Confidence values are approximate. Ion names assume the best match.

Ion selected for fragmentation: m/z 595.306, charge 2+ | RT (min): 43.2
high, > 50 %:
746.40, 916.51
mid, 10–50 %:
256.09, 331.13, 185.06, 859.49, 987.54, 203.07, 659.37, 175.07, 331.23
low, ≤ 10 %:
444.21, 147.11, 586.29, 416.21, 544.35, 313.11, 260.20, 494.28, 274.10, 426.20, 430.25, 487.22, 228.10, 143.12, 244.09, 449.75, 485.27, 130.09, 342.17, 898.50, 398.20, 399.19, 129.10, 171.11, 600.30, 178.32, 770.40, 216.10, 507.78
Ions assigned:
  129.10 y(1)-H2O+
  130.09 y(1)-NH3+
  143.12 GL-CO internal
  147.11 y(1)+
  171.11 GL internal
  175.07 a(2)+
  185.06 b(2)-H2O+
  203.07 b(2)+
  216.10 SAG internal
  256.09 b(3)-H2O+
  260.20 y(2)+
  274.10 b(3)+
  313.11 b(4)-H2O+
  331.13 b(4)+
  331.23 y(3)+
  416.21 a(5)+
  426.20 b(5)-H2O+
  430.25 y(8)++
  444.21 b(5)+
  449.75 y(9)-H2O++
  485.27 y(10)-H2O++
  494.28 y(10)++
  544.35 y(5)+
  659.37 y(6)+
  746.40 y(7)+
  859.49 y(8)+
  898.50 y(9)-H2O+
  916.51 y(9)+
  987.54 y(10)+
Suggested sequence: DSAGLSDNVALK
Confidence in the match: firm
Modified residues: none
Molecular formula: C49H84N14O20
Share of listed intensity explained: 92%
Cleavages seen: 9 of 11
Observed mass: 1188.597 Da
Order taken from the database: D1-S2, N8-V9

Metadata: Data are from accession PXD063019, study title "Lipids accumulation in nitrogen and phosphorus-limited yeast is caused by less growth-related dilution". Species in the dataset: Yarrowia lipolytica and Rhodotorula toruloides. Sample conditions: strain: IFO0880; material: cells; method: label-free data-dependent acquisition, Orbitrap Fusion Lumos. Digestion protease: trypsin. Fragmentation was carried out by HCD.